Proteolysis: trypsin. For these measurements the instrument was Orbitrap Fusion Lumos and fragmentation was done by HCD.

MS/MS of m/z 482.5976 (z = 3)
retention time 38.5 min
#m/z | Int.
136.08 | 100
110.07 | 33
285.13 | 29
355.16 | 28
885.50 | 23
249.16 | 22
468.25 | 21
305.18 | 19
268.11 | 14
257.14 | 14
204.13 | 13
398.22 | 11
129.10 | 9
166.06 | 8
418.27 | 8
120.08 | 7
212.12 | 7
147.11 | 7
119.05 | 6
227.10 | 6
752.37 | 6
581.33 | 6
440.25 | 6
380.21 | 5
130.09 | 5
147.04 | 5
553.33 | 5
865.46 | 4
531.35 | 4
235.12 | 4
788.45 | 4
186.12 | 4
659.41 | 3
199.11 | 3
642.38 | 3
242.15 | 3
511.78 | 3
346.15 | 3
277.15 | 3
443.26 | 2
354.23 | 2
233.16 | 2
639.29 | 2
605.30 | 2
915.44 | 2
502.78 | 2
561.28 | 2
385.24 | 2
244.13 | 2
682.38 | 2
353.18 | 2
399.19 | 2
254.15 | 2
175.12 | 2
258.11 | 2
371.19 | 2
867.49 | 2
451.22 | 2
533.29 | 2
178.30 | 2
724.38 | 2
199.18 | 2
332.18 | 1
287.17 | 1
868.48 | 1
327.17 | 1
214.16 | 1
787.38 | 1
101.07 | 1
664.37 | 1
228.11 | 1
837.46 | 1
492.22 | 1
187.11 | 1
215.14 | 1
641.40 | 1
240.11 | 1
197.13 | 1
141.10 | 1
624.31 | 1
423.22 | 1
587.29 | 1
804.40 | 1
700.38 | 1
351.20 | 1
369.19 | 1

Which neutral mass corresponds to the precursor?
1444.771 Da [(m/z − 1.00728) × 3].

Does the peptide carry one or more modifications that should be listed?
No, none.

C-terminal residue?
Lysine (K).

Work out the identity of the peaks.
ion	m/z
immonium Q	101.07
immonium H	110.07
immonium F	120.08
y1-H2O	129.10
y1-NH3	130.09
immonium Y	136.08
y1	147.11
y2-H2O	186.12
y2-NH3	187.11
int. IT-H2O	197.13
int. PE-CO	199.11
y2	204.13
int. QL-CO	214.16
int. IT	215.14
int. PE	227.10
int. HP	235.12
int. QL	242.15
a2	249.16
int. FH-CO	257.14
int. EQ	258.11
b2	277.15
int. FH	285.13
y3-H2O	287.17
y3	305.18
int. EQL-H2O	353.18
int. PEQ	355.16
int. EQL	371.19
int. LITG	385.24
int. LFH	398.22
y4	418.27
y8²⁺	443.26
int. PEQL	468.25
int. HPEQ	492.22
y9-H2O²⁺	502.78
y9²⁺	511.78
y5	531.35
a4	533.29
b4	561.28
int. PEQLI	581.33
y6-H2O	641.40
y6-NH3	642.38
y6	659.41
int. PEQLIT	682.38
b6	787.38
y7	788.45
y8-H2O	867.49
y8-NH3	868.48
y8	885.50
b7	915.44

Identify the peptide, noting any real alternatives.
* YLFHPEQLITGK 99%

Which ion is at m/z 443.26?
The peak at m/z 443.26 comes from y8²⁺, that is, the last 8 residues (PEQLITGK), charge 2+.

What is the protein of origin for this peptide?
Tubulin alpha chain (O3P69_017423, A0AAW0TYU5), residues 112 to 123.

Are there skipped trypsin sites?
Missed cleavages: none.